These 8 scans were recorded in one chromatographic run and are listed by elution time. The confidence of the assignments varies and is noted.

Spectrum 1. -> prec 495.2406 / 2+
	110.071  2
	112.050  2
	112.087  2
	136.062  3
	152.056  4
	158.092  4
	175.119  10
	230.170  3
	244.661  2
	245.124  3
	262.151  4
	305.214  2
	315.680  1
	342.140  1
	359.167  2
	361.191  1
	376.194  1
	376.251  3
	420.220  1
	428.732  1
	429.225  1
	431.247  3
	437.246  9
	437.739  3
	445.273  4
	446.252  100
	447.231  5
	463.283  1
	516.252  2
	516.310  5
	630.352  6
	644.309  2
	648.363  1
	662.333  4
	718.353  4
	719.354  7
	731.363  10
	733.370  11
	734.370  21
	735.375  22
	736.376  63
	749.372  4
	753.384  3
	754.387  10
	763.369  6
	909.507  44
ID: no confident match

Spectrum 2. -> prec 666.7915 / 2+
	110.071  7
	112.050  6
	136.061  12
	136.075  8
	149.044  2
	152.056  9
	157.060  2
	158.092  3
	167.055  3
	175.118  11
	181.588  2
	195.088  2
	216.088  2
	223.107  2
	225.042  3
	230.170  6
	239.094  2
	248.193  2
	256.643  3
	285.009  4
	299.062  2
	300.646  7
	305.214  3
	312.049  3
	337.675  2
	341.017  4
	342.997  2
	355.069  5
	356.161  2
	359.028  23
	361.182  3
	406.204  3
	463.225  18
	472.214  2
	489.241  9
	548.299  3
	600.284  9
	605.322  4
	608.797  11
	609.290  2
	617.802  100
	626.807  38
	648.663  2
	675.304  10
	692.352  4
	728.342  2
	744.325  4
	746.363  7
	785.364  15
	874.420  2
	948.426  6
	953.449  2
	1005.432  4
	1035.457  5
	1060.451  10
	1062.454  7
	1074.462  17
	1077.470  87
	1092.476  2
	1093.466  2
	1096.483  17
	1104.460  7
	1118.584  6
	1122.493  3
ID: (+304.21)-GES(+79.97)GEQGER
Posterior probability: 90%
Other contenders: n/a
From protein: Collagen alpha-1(II) chain (Col2a1, P28481)
Protein positions: 1119-1127
Assigned peaks: 175.118: y1; 361.182: y3; 489.241: y4; 675.304: y6; 158.092: y1-NH3; 472.214: y4-NH3; 600.284: y5-H2O; 300.646: y5-H2O²⁺; 744.325: y7-H3PO4; 746.363: b5-H3PO4; 874.420: b6-H3PO4; 617.802: precursor-H3PO4²⁺; 305.214: whole tag

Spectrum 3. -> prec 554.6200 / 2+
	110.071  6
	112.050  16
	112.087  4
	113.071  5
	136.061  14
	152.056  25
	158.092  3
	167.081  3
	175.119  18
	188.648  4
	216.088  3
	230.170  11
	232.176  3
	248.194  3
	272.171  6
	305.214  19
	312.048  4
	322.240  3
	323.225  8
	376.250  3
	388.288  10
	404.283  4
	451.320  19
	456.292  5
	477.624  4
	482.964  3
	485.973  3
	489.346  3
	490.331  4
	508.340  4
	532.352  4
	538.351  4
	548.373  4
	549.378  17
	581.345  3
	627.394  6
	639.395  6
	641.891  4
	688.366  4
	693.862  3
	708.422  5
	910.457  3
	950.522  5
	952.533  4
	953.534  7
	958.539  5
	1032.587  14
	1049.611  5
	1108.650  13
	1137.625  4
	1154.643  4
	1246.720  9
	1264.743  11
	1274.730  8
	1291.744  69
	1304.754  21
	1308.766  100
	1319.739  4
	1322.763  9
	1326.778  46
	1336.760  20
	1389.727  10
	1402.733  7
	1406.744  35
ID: unknown

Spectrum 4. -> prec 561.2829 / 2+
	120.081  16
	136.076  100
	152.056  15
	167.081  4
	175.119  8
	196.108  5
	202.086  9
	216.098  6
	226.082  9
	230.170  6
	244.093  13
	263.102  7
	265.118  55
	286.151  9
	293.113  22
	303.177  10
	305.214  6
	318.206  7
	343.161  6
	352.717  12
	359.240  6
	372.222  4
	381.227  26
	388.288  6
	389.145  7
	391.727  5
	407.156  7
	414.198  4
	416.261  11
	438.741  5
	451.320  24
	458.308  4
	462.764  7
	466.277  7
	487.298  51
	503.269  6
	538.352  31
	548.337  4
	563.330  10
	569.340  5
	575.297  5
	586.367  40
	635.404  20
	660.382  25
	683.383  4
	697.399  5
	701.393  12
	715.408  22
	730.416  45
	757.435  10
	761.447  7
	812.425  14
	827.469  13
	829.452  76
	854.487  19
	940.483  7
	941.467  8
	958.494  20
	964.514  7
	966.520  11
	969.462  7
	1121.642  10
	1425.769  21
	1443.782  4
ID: (+42.01)-SRPS(+79.97)RLQR
Posterior probability: 20%
Other contenders: (+42.01)-S(+79.97)RPSRLQR - 15%; anything else - 65%
These differ only in where the modification sits.
Assigned peaks (best match): 175.119: y1; 303.177: y2; 416.261: y3; 286.151: b2

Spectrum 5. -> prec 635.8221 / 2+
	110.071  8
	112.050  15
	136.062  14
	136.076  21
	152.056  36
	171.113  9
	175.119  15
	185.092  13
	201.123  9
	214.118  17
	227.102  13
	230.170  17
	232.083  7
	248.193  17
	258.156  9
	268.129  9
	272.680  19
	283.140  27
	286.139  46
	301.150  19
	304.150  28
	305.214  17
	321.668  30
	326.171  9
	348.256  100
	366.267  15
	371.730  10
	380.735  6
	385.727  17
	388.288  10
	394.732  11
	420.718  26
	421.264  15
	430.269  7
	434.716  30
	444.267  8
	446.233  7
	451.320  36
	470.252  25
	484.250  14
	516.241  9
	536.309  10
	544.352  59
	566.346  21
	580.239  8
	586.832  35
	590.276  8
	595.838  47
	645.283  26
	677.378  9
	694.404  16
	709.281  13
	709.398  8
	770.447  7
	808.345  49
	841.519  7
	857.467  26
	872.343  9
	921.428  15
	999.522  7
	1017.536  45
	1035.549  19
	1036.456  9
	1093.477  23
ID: (+304.21)-RT(+79.97)PEVPST
Posterior probability: 40%
Other contenders: anything else - 60%
Assigned peaks: 304.150: y3; 434.716: b4²⁺; 484.250: b5²⁺; 286.139: y3-H2O; 544.352: b2-H3PO4; 770.447: b4-H3PO4; 385.727: b4-H3PO4²⁺; 586.832: precursor-H3PO4²⁺; 305.214: whole tag

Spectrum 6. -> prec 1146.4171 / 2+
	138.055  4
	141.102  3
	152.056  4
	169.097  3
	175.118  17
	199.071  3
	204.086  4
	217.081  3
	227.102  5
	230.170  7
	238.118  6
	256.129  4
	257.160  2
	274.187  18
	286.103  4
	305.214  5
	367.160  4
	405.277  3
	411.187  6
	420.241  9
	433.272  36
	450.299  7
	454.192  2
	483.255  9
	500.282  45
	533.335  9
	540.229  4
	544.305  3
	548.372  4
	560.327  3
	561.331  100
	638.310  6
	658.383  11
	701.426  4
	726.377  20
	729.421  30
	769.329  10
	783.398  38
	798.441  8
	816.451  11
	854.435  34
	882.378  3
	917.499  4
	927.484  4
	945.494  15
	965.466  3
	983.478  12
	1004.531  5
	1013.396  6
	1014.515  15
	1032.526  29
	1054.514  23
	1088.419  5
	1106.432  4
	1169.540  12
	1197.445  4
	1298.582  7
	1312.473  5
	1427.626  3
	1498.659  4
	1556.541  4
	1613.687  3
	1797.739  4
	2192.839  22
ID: unknown

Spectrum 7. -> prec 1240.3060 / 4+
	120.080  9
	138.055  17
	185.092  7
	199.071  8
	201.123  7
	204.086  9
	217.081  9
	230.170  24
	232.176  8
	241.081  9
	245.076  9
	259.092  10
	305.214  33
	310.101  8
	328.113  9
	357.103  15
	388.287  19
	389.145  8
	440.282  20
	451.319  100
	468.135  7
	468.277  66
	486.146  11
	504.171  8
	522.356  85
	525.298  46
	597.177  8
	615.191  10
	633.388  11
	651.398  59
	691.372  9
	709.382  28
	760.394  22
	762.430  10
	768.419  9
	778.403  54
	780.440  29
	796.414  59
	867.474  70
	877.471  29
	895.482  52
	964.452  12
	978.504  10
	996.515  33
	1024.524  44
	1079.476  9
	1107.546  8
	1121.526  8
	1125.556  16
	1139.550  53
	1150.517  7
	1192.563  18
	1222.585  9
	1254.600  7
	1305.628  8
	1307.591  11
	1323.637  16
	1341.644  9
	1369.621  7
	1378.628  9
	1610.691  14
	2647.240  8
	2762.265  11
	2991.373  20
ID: unassigned

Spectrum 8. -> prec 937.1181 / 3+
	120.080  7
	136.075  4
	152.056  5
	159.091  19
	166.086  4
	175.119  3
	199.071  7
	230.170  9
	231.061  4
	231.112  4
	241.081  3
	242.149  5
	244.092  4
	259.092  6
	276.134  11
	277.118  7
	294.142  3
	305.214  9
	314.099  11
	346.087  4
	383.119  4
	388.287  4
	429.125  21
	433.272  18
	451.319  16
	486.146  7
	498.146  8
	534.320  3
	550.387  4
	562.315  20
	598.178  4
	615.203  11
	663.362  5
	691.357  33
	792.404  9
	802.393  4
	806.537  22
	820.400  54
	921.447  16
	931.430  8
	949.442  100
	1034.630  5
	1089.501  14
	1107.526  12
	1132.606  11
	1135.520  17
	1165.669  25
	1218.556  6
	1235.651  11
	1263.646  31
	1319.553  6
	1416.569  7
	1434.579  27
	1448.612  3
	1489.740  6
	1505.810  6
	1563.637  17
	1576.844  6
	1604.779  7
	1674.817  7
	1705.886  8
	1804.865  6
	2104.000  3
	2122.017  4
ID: no confident match

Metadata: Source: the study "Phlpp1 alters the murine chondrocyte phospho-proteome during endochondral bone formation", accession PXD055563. Origin (species): Mus musculus. Sample details: material: chondrocytes; extract: phosphopeptide enriched (Fe-NTA); fraction: 07. The digest was prepared with trypsin. The experiment used Orbitrap Fusion Lumos as its mass spectrometer.